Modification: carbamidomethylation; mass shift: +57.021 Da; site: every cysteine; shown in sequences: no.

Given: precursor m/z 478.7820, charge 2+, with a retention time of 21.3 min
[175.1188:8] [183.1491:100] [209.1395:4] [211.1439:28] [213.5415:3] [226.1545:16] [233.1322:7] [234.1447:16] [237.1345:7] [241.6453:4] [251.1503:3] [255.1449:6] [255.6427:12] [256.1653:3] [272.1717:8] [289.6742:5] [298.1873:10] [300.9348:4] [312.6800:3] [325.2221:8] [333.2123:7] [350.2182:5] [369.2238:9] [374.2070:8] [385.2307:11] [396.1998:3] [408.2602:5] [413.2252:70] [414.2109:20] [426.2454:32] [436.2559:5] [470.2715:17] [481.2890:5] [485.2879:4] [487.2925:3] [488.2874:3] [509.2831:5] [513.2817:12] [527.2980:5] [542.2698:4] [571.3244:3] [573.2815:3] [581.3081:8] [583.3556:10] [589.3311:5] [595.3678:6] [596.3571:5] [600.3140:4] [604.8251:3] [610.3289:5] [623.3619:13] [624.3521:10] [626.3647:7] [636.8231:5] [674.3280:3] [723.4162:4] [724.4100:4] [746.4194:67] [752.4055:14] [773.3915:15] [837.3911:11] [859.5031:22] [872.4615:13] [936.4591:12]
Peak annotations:
m/z 183.15: a2
m/z 746.42: y6
m/z 211.14: b2
m/z 859.50: y7
m/z 414.21: internal YLH
m/z 470.27: y4
m/z 234.14: y2
m/z 513.28: internal YLHV
m/z 624.35: b5
m/z 583.36: y5
m/z 374.21: b3
m/z 333.21: y3
m/z 527.30: internal IYLH
m/z 596.36: a5
m/z 350.22: internal LHV
m/z 723.42: b6
m/z 312.68: b5^2
m/z 487.29: b4
Candidate: PIYLHVSK [0.99]
PTMs: none; Mass error: +0.4 ppm; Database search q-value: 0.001; Observed mass: 955.549 Da; Specificity: one end was not made by the enzyme

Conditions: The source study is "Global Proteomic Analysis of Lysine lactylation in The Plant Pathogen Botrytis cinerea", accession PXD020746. Experimental condition: organism: Botrytis cinerea; strain: B05.10; material: mycelium; genotype: wild type; medium: YEPD; extract: anti-lactyllysine enriched tryptic peptides. Digestion: trypsin. Run on Q Exactive HF, fragmented with HCD.